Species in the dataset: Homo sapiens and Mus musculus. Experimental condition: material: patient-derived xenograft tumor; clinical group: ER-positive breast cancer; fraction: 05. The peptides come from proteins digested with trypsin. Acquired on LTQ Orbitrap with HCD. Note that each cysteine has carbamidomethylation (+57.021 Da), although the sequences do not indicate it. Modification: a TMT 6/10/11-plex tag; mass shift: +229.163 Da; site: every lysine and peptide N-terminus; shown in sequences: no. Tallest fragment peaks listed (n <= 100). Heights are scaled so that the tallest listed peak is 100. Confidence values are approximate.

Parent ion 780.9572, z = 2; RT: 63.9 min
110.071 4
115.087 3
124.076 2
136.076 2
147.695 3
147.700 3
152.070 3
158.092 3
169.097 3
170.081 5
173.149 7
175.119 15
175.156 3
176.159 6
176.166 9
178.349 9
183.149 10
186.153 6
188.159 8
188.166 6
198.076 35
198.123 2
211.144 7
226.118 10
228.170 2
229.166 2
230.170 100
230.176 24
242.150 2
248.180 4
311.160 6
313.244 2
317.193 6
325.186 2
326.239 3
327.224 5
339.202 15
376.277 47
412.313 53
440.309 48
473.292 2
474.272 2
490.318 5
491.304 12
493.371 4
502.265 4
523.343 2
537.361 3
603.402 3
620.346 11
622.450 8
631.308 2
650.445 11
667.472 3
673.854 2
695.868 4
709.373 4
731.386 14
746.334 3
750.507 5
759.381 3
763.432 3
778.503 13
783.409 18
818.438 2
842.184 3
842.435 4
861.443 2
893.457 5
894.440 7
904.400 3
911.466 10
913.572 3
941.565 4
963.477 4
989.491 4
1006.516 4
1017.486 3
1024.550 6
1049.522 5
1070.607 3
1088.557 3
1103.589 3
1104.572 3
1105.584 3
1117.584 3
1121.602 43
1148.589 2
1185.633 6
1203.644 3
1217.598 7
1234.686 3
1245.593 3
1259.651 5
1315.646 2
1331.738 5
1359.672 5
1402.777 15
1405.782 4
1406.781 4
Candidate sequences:
* PLPLQYEDK, probability 99%
PTMs: only the fixed ones | Bond coverage: 8 of 8 | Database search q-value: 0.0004 | Species: Mus musculus | Precursor neutral mass: 1559.900 Da
What each peak is:
| m/z | ion |
|---|---|
| 136.076 | Y immonium |
| 230.170 | cleaved tag |
| 327.224 | b1 |
| 339.202 | PLQ internal |
| 376.277 | y1 |
| 412.313 | a2 |
| 440.309 | b2 |
| 473.292 | y2-H2O |
| 474.272 | y2-NH3 |
| 491.304 | y2 |
| 502.265 | PLQY internal |
| 537.361 | b3 |
| 620.346 | y3 |
| 622.450 | a4 |
| 631.308 | PLQYE internal |
| 650.445 | b4 |
| 746.334 | PLQYED internal |
| 750.507 | a5 |
| 778.503 | b5 |
| 783.409 | y4 |
| 893.457 | y5-H2O |
| 894.440 | y5-NH3 |
| 911.466 | y5 |
| 913.572 | a6 |
| 941.565 | b6 |
| 1024.550 | y6 |
| 1070.607 | b7 |
| 1103.589 | y7-H2O |
| 1104.572 | y7-NH3 |
| 1105.584 | y7-NH3 isotope |
| 1121.602 | y7 |
| 1185.633 | b8 |
| 1234.686 | y8 |